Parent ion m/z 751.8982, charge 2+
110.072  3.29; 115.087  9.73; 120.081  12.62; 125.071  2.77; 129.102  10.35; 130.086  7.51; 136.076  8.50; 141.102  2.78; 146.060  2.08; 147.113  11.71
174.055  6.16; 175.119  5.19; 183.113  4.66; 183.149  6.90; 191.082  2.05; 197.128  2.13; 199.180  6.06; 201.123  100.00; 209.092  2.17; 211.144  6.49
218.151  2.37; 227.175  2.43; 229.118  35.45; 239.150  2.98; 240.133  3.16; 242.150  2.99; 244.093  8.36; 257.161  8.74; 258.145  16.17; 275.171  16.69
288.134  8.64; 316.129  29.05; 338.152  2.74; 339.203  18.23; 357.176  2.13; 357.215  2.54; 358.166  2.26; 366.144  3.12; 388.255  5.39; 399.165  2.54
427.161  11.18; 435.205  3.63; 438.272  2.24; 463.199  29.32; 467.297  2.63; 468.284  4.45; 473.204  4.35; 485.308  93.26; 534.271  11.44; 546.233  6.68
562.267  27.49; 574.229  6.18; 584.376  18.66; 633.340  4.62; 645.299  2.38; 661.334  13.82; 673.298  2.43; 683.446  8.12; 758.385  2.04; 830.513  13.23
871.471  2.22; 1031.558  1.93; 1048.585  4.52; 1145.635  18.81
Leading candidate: DLEPW[+31.9898]FVVPLQK (90%)
Modifications: dioxidation on W5
Precursor error: +0.1 ppm
Intensity explained: 80%
Backbone bonds with an ion: 10 of 11
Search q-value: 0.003
Residues whose order the peaks leave open: D1-L2
Labelled peaks:
  147.113 y1
  275.171 y2
  388.255 y3
  485.308 y4
  584.376 y5
  683.446 y6
  830.513 y7
  1048.585 y8
  1145.635 y9
  229.118 b2
  129.102 y1-18
  130.086 y1-17
  257.161 y2-18
  258.145 y2-17
  467.297 y4-18
  468.284 y4-17
  1031.558 y8-17
  201.123 a2
  183.149 int(PL-28)
  197.128 int(VP)
  211.144 int(PL)
  242.150 int(LQ)
  288.134 int(PW[+31.9898]-28)
  316.129 int(PW[+31.9898])
  338.152 int(W[+31.9898]F-28)
  339.203 int(PLQ)
  366.144 int(W[+31.9898]F)
  438.272 int(VPLQ)
  463.199 int(PW[+31.9898]F)
  562.267 int(PW[+31.9898]FV)
  661.334 int(PW[+31.9898]FVV)
  758.385 int(PW[+31.9898]FVVP)
  120.081 imm. F

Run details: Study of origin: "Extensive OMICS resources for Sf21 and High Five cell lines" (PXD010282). The study's record names Spodoptera frugiperda and Trichoplusia ni. The sample: strain: Sf21; material: cells; extract: tryptic peptides, high pH reversed-phase prefractionated; method: MaxQuant Andromeda peak list, HCD FTMS. The sample was digested using trypsin. Note that fragments of known charge are reported as if singly charged.